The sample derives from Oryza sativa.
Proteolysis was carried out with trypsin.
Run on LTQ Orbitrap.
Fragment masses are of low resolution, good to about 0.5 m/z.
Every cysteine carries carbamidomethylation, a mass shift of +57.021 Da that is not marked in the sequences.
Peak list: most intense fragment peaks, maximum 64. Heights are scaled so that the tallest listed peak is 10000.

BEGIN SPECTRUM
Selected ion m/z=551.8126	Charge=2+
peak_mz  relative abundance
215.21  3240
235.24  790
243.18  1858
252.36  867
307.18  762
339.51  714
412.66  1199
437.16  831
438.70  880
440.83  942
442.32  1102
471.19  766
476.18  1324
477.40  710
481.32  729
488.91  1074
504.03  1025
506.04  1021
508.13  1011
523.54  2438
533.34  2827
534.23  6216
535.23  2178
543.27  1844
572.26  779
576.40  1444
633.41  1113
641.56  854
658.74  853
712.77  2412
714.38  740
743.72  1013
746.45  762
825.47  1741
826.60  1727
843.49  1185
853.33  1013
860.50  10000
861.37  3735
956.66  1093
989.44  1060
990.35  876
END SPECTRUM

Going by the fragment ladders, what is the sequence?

The precursor appears at m/z 551.8126 with charge 2+; its neutral mass is 1101.611 Da.

Starting from water plus a proton (19.018), the y series reads from the C-terminus:
y? 633.41: +614.39 = a gap that this step does not resolve
y? 746.45: +113.04 = L/I
y? 860.50: +114.05 = N
y? 989.44: +128.94 = E
Subtracting the last y ion from MH+: 113.18 = L/I

b ladder, read from the N-terminal end, beginning with a proton (1.007):
b2 243.18: +242.17 = perhaps E + L/I, or K/Q + N (order unknown)
b? 843.49: +600.31 = a gap that this step does not resolve
b? 956.66: +113.17 = L/I
Step from the last b ion to MH+ less water: 127.95 = K/Q

Between the cleavages of b 843.49 and y 633.41, by the precursor mass: 373.27 = a gap that this step does not resolve

From these steps alone: LENL(373.27 Da)L(K/Q). Read L as L or I.

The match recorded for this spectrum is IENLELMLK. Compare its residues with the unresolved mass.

373.27 = ELM (calculated 373.167)
The whole peptide comes to 1101.610 Da, against 1101.611 measured.

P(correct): 99%
What each peak is:
860.50,y7
861.37,y7 iso1
215.21,a2
243.18,b2
825.47,b7-H2O
843.49,b7
633.41,y5
442.32,a4
956.66,b8
989.44,y8
746.45,y6